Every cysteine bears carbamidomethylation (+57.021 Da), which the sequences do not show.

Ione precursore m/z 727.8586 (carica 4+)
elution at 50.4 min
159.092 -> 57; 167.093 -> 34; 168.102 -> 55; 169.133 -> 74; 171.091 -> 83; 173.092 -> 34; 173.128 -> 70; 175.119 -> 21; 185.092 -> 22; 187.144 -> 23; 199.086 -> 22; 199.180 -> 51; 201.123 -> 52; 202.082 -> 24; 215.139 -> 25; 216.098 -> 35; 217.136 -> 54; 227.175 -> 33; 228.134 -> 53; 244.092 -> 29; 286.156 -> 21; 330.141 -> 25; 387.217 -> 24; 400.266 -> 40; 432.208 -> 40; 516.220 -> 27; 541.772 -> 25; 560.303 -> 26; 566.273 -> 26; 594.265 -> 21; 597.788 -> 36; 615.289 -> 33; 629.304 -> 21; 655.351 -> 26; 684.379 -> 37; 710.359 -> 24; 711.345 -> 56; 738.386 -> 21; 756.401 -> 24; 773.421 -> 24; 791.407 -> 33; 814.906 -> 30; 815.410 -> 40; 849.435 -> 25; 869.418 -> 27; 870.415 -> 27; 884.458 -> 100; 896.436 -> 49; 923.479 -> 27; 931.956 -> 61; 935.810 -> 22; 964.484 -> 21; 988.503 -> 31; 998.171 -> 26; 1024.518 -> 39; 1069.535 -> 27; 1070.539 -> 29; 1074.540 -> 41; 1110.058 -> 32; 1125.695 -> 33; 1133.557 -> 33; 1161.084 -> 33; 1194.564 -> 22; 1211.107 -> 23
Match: LMNETTATALAYGFYKNDLFEDKPR [very likely, 90%]
Modified residues: none; Molecular formula: C131H198N32O41S; Calculated mass: 2907.4113 Da; Precursor error: -2.1 ppm; Intensity explained: 22%; Bonds covered: 11 of 24; Observed mass: 2907.405 Da; Residues the ladder does not order: L1-E4, T8-A9, G13-K16, N17-L19, F20-D22, K23-P24
Explained peaks: y1 175.12 | a2 217.14 | y3 400.27 | y6 791.41 | y13^2 814.91 | y13^2 iso1 815.41 | y14^2 896.44 | y15^2 931.96 | y16^2 988.50 | y18^2 1074.54 | y19^2 1110.06 | y9 1133.56 | y21^2 1211.11

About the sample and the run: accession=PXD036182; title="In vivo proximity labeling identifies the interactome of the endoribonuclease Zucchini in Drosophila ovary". Species sampled: Drosophila melanogaster. Recorded for this sample: material: ovary; genotype: transgenic Zucchini-TurboID; treatment: bait: Zucchini-TurboID; extract: streptavidin-enriched biotinylated peptides. The digest was prepared with trypsin. Spectra were acquired by HCD fragmentation; the instrument was Orbitrap Eclipse.